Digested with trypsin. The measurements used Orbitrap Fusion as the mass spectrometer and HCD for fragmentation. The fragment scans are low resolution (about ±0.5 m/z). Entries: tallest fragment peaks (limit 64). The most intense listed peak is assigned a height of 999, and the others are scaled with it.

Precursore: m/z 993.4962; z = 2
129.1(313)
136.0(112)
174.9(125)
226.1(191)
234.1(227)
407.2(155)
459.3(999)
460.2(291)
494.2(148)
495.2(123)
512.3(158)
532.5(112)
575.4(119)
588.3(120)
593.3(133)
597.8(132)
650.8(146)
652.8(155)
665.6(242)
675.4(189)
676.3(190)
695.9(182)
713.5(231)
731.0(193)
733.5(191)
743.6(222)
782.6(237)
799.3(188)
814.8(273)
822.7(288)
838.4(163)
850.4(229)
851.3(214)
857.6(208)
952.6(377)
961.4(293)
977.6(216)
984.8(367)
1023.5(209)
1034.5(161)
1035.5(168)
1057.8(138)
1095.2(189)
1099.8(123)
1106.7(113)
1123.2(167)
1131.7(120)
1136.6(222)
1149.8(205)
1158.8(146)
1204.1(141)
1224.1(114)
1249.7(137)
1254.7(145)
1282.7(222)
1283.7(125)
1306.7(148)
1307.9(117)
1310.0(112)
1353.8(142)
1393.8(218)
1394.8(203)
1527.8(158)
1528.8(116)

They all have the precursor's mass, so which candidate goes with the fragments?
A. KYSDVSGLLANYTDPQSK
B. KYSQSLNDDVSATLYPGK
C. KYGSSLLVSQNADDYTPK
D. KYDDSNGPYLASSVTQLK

A: KYSDVSGLLANYTDPQSK.

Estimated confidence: confident, 99%
Assignments: {"y1-H2O": 129.1, "imm(Y)": 136.0, "y2": 234.1, "y4": 459.3, "y4 isotope": 460.2, "b4": 494.2, "y9++": 512.3, "b5-H2O": 575.4, "b5": 593.3, "y6": 675.4, "y7": 838.4, "b8": 850.4, "y8": 952.6, "precursor-H2O++": 984.8, "y9": 1023.5, "b10": 1034.5, "b11-NH3": 1131.7, "y10": 1136.6, "y11": 1249.7, "y12": 1306.7, "y12 isotope": 1307.9, "y13": 1393.8, "y13 isotope": 1394.8, "b14": 1527.8, "b14 isotope": 1528.8}